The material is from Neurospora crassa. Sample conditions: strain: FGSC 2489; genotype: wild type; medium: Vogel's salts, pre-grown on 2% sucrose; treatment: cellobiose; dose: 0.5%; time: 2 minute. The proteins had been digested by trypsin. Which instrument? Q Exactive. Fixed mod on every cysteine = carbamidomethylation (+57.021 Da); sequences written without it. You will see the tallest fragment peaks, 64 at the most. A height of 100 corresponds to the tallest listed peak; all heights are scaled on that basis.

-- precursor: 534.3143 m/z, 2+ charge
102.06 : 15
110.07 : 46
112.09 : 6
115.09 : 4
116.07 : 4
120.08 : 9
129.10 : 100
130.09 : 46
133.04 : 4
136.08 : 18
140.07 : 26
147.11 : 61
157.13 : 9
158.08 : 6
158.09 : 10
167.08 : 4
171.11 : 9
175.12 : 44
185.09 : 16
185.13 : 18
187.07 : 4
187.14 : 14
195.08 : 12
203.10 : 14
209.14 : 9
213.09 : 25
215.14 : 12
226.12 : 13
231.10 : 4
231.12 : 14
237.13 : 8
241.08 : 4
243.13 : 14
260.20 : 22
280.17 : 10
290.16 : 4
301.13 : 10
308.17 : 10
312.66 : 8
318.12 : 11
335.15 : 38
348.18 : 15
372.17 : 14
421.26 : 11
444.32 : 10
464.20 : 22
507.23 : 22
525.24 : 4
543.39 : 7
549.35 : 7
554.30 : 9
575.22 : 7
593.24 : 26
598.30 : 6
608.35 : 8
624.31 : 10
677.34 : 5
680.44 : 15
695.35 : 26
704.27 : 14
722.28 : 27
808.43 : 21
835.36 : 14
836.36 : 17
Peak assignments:
imm(H)	110.07
y1-H2O	129.10
y1-NH3	130.09
y1	147.11
y2	260.20
internal HVA	308.17
b6^2	312.66
b7^2	348.18
internal HVAI	421.26
y4	444.32
b5-H2O	507.23
b5	525.24
y5	543.39
b6	624.31
b7-H2O	677.34
y6	680.44
b7	695.35
b8	808.43
Best match: GSDKHVAIIK, secure
Theoretical neutral mass: 1066.6135 Da; Intensity explained: 42%; Cleavages seen: 6 of 9; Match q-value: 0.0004; From protein: DNA damage checkpoint protein rad24 (nfh-1, V5IRL8); Species: Neurospora crassa; Neutral mass: 1066.614 Da